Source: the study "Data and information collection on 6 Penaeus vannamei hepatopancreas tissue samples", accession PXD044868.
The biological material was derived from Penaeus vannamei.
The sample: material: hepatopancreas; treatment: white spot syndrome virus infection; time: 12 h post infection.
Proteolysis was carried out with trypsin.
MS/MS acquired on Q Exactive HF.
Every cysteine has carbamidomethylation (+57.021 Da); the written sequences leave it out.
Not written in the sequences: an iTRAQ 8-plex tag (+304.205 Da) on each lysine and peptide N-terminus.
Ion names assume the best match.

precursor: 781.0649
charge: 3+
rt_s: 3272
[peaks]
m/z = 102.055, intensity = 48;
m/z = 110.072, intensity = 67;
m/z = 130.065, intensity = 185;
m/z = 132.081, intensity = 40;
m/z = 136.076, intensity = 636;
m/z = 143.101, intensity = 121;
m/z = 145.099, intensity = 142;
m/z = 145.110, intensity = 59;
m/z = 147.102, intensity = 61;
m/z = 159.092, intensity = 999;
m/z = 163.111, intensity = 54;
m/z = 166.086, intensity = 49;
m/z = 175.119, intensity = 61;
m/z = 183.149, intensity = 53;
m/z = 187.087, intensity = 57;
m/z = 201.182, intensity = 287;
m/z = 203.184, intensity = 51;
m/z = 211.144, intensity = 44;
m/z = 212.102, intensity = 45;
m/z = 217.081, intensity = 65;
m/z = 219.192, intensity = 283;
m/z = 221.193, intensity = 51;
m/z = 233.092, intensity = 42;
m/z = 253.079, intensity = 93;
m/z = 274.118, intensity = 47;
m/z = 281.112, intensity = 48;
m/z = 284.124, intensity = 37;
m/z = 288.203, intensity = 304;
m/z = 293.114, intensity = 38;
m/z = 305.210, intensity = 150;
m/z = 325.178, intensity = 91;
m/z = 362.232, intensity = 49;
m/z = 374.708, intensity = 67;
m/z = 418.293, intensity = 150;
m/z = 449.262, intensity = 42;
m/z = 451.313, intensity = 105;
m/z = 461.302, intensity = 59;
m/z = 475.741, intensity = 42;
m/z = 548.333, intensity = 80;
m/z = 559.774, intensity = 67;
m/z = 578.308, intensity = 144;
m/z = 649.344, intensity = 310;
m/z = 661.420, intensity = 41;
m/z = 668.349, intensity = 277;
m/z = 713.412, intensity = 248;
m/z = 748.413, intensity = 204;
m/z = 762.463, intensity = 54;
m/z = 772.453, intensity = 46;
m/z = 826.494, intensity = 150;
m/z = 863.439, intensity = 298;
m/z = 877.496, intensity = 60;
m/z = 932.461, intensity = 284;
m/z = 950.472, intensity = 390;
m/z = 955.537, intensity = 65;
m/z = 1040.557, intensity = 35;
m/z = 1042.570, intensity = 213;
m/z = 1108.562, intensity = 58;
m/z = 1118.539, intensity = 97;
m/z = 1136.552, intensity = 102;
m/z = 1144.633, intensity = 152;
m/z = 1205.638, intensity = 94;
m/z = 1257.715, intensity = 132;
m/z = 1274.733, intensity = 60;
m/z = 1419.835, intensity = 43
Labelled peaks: 166.086 is y(1)+ +F, 281.112 is y(2)+ +D, 713.412 is y(3)+ +K, 826.494 is y(4)+ +I, 955.537 is y(5)+ +E, 1042.570 is y(6)+ +S, 1205.638 is y(7)+ +Y, 362.232 is b(1)+ +G, 449.262 is b(2)+ +S, 578.308 is b(3)+ +E, 649.344 is b(4)+ +A, 748.413 is b(5)+ +V, 863.439 is b(6)+ +D, 950.472 is b(7)+ +S, 1136.552 is b(8)+ +W, 932.461 is b(7)-H2O+, 1118.539 is b(8)-H2O+, 1108.562 is a(8)+, 217.081 is internal SE, 274.118 is internal SW, 548.333 is internal KD, 661.420 is internal IKD, 762.463 is internal SEIK, 102.055 is Imm-E, 136.076 is Imm-Y, 159.092 is Imm-W, 305.210 is intact tag
Proposed peptide: GSEAVDSWYSEIKDF (99%)
Formula: C92[13C]14H157N23[15N]2O34
Calculated mass: 2340.1735 Da
Bonds covered: 14 of 14
Termini: one end was not made by the enzyme